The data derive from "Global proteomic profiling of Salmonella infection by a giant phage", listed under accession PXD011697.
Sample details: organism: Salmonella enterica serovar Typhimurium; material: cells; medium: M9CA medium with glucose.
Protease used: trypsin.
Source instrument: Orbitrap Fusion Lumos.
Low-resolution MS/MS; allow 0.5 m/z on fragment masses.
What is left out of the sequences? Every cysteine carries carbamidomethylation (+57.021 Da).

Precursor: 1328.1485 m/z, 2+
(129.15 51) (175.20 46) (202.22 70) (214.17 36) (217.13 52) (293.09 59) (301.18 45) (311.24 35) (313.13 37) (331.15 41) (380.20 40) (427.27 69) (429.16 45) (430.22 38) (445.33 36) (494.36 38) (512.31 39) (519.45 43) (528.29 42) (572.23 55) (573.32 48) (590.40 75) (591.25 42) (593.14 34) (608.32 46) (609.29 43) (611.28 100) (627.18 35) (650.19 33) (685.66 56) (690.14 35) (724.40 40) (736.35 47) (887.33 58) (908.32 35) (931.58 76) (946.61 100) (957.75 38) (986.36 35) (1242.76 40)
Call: AANSTYKPLPQAGAFGEEVIVNSEY
Match confidence: good, 90%
Lower-ranked matches: none in contention
Elemental formula: C119H179N29O40
Calculated monoisotopic mass: 2654.2864 Da
Precursor mass error: -1.5 ppm
Share of listed intensity explained: 29%
Bond coverage: 9 of 24
Stretches of unproven order: A1-T5, P8-L9, P10-A12, G13-V19, N22-S23, E24-Y25
Peak labels:
ion	m/z
y2 +EY	311.24
y4 +NS	512.31
y5 +V	611.28
y6 +I	724.40
b5	445.33
b6 +Y	608.32
b7 +K	736.35
b9 +PL	946.61
b12 +PQA	1242.76
b5-H2O	427.27